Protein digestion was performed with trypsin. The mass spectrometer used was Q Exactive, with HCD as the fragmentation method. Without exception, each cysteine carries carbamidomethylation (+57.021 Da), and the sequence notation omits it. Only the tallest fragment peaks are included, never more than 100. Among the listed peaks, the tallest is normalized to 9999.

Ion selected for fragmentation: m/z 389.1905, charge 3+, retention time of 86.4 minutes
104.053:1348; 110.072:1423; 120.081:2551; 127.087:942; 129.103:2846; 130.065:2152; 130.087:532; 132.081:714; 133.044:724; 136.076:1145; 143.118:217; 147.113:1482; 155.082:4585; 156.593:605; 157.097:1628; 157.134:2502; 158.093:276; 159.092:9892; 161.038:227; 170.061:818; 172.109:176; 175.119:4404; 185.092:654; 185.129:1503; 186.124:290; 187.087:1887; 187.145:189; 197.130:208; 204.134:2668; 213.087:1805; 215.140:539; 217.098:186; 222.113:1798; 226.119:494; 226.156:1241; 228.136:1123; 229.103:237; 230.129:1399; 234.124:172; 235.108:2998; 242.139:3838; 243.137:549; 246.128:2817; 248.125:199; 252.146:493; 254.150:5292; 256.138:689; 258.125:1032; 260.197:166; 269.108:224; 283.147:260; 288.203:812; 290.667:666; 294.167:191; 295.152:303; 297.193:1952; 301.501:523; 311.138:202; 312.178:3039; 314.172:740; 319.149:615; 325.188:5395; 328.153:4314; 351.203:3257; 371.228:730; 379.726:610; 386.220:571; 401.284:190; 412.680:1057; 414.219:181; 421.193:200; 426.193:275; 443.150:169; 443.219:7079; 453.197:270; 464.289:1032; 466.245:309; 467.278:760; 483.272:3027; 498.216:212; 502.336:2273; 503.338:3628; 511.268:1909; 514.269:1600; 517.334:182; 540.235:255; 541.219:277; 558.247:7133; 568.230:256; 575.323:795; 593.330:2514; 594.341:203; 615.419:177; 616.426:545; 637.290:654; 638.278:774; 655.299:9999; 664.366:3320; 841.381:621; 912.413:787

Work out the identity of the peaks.
* 175.119 = y1
* 312.178 = y2
* 156.593 = y2++
* 443.219 = y3
* 222.113 = y3++
* 558.247 = y4
* 655.299 = y5
* 328.153 = y5++
* 841.381 = y6
* 421.193 = y6++
* 912.413 = y7
* 155.082 = b2
* 254.150 = b3
* 325.188 = b4
* 511.268 = b5
* 158.093 = y1-NH3
* 294.167 = y2-H2O
* 295.152 = y2-NH3
* 426.193 = y3-NH3
* 540.235 = y4-H2O
* 541.219 = y4-NH3
* 637.290 = y5-H2O
* 638.278 = y5-NH3
* 319.149 = y5-H2O++
* 412.680 = y6-NH3++
* 127.087 = a2
* 226.156 = a3
* 297.193 = a4
* 483.272 = a5
* 129.103 = int GV-CO
* 157.097 = int GV
* 185.092 = int PD-CO
* 213.087 = int PD
* 228.136 = int GVA
* 230.129 = int AW-CO
* 258.125 = int AW
* 269.108 = int MH
* 104.053 = immonium M
* 110.072 = immonium H
* 159.092 = immonium W

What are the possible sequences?
PGVAWPDMHR (99%)

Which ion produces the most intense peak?
The ion at m/z 655.299 is y5, corresponding to the last 5 residues (PDMHR), charge 1+.

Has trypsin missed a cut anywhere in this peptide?
None.